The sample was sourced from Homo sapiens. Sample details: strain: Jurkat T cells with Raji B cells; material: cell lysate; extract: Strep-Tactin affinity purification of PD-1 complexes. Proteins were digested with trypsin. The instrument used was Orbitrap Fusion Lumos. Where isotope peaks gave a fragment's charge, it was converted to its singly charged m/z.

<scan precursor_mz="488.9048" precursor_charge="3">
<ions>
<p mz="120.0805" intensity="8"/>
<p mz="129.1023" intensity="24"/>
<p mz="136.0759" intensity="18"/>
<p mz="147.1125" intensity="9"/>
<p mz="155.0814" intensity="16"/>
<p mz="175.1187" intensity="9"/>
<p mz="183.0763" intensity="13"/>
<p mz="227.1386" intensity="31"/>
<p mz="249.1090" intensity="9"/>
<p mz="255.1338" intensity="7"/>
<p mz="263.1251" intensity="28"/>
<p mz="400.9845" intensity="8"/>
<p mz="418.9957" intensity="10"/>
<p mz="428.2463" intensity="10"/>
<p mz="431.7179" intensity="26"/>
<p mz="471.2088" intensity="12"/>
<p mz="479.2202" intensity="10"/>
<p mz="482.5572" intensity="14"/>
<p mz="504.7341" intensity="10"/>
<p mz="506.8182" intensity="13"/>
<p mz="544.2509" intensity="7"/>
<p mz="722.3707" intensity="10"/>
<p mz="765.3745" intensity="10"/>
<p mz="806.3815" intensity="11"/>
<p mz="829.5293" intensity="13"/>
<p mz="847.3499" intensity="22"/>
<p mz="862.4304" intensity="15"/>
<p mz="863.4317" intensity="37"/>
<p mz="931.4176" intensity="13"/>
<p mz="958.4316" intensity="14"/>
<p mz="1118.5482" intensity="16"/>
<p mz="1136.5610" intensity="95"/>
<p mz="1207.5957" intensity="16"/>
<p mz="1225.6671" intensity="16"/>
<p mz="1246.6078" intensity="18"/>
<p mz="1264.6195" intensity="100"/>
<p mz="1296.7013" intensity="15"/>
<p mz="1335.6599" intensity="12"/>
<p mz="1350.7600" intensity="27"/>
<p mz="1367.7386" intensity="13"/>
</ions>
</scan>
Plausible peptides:
#1 EAGAGGLAIAVEGPSK + a calcium ion in place of two protons (+37.947 Da) (site open): long shot
Fragment ions: 147.1125 -> y1 | 1136.5610 -> y12 | 1207.5957 -> y13 | 1264.6195 -> y14 | 1335.6599 -> y15 | 129.1023 -> y1-18 | 1118.5482 -> y12-18 | 1246.6078 -> y14-18 | 183.0763 -> b2-18